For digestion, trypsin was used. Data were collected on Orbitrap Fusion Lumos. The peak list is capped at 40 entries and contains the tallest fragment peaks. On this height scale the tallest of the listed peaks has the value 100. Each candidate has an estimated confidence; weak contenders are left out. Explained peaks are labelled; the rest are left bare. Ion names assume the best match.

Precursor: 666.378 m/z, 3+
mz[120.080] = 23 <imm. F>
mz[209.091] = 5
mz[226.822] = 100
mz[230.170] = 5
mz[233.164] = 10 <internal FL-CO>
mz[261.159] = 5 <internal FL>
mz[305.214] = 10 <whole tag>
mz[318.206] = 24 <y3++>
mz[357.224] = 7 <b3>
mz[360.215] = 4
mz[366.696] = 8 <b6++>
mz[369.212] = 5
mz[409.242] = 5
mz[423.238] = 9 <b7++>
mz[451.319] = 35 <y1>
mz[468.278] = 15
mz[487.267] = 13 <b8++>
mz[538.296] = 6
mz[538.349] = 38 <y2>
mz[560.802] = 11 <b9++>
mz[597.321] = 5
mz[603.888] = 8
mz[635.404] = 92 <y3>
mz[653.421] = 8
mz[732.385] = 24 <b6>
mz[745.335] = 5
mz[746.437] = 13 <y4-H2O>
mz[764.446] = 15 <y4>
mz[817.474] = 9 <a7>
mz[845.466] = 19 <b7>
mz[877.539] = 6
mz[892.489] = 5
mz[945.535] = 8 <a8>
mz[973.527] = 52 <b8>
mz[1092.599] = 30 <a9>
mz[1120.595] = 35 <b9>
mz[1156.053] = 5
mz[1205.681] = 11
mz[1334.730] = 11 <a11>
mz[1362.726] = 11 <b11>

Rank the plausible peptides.
TVRPMFLQFIEPSK(tmtpro), 99%

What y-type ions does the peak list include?
y1, y2, y3 and y4.

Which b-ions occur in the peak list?
b3, b6, b7, b8, b9 and b11.